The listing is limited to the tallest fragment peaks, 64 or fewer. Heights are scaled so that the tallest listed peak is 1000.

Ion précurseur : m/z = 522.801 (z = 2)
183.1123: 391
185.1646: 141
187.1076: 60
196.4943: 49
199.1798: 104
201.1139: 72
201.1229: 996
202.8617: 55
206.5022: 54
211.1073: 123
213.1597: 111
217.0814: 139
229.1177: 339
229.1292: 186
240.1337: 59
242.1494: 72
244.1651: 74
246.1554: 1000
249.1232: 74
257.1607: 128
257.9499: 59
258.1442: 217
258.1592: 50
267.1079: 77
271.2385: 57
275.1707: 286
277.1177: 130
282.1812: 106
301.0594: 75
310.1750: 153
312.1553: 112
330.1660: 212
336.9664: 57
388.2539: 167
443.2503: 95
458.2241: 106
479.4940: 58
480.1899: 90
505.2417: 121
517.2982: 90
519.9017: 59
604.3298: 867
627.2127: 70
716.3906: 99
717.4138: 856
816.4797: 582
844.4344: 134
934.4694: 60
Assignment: EVVLSEIQK
Confidence: 0.99
Share of listed intensity explained: 62% | Bonds covered: 6 of 8 | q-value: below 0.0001 | Protein's organism: Chlorobaculum tepidum | Neutral mass: 1043.587 Da | Residues the ladder does not order: E1-V2, Q8-K9
Peak assignments: 185.1646 [VL-28 internal] | 201.1229 [a2] | 211.1073 [b2-18] | 213.1597 [VL internal] | 217.0814 [SE internal] | 229.1177 [b2] | 242.1494 [IQ internal] | 257.1607 [y2-18] | 258.1442 [y2-17] | 275.1707 [y2] | 310.1750 [b3-18] | 312.1553 [LSE-18 internal] | 330.1660 [LSE internal] | 388.2539 [y3] | 443.2503 [LSEI internal] | 458.2241 [SEIQ internal] | 517.2982 [y4] | 604.3298 [y5] | 717.4138 [y6] | 816.4797 [y7]

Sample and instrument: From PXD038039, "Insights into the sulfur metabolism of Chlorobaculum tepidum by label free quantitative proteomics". Sample organism: Chlorobaculum tepidum TLS. Sample details: material: whole cell lysate; time: 20 hours post incubation. Protein digestion was performed with trypsin. Tandem mass spectra were obtained by HCD.